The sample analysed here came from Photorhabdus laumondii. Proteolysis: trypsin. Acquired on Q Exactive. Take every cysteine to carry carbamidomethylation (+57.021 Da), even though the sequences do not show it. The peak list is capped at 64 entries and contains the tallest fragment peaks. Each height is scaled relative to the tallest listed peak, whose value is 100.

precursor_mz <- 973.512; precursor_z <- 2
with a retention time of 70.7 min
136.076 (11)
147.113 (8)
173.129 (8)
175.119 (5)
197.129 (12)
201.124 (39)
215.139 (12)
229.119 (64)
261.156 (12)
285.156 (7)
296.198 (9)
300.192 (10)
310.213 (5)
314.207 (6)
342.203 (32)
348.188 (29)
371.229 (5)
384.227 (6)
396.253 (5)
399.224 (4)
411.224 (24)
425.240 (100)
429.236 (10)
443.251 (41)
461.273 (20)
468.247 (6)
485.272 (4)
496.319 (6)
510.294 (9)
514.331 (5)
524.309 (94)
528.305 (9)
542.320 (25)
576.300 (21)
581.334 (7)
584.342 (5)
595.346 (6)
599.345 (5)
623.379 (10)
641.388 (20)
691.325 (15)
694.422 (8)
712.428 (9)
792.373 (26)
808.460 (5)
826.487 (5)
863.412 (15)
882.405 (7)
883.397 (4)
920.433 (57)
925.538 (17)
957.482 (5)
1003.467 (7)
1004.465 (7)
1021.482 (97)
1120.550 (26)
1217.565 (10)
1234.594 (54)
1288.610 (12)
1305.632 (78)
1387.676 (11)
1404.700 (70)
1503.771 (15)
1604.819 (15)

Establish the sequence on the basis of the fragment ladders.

The precursor appears at m/z 973.512 with charge 2+; its neutral mass is 1945.009 Da.

y-ion series, C-terminus onward, starting at 19.018 (water plus a proton):
y1 147.113: +128.095 = K
y2 261.156: +114.043 = N
y3 348.188: +87.032 = S
y4 461.273: +113.085 = L/I
y5 576.300: +115.027 = D
y6 691.325: +115.025 = D
y7 792.373: +101.048 = T
y8 863.412: +71.039 = A
y9 920.433: +57.021 = G
y10 1021.482: +101.049 = T
y11 1120.550: +99.068 = V
y12 1234.594: +114.044 = N
y13 1305.632: +71.038 = A
y14 1404.700: +99.068 = V
y15 1503.771: +99.071 = V
y16 1604.819: +101.048 = T
From: last y ion; to: whole peptide (MH+); difference: 341.20 = an unassigned stretch

b series, read from the N-terminus, starting from a proton (1.007):
b2 229.119: +228.112 = a gap that may be D + L/I, or E + V, or M + P (this step gives no order)
b3 342.203: +113.084 = L/I
b4 443.251: +101.048 = T
b5 542.320: +99.069 = V
b6 641.388: +99.068 = V
b7 712.428: +71.040 = A
b9 925.538: +213.110 = a gap that may be G + R, or N + V (this step gives no order)

These singly charged ions give only part of the sequence: [228.112 Da]LTVVANVTGATDDLSNK. Read L as L or I.

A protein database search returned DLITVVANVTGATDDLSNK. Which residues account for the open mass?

Gap 228.112 -> DL (228.111)
The whole peptide comes to 1945.000 Da, against 1945.009 measured.

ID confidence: 99%
Fragment matches:
147.113	y(1)
261.156	y(2)
348.188	y(3)
461.273	y(4)
576.300	y(5)
691.325	y(6)
792.373	y(7)
863.412	y(8)
920.433	y(9)
1021.482	y(10)
1120.550	y(11)
1234.594	y(12)
1305.632	y(13)
1404.700	y(14)
1503.771	y(15)
1604.819	y(16)
229.119	b(2)
342.203	b(3)
443.251	b(4)
542.320	b(5)
641.388	b(6)
712.428	b(7)
925.538	b(9)
1003.467	y(10)-H2O
1217.565	y(12)-NH3
1288.610	y(13)-NH3
1387.676	y(14)-NH3
425.240	b(4)-H2O
524.309	b(5)-H2O
623.379	b(6)-H2O
808.460	b(8)-H2O
201.124	a(2)
314.207	a(3)
514.331	a(5)
197.129	int IT-H2O
215.139	int IT
285.156	int VAN
300.192	int TVV
371.229	int TVVA
384.227	int VVAN
1004.465	y(10)-H2O isotope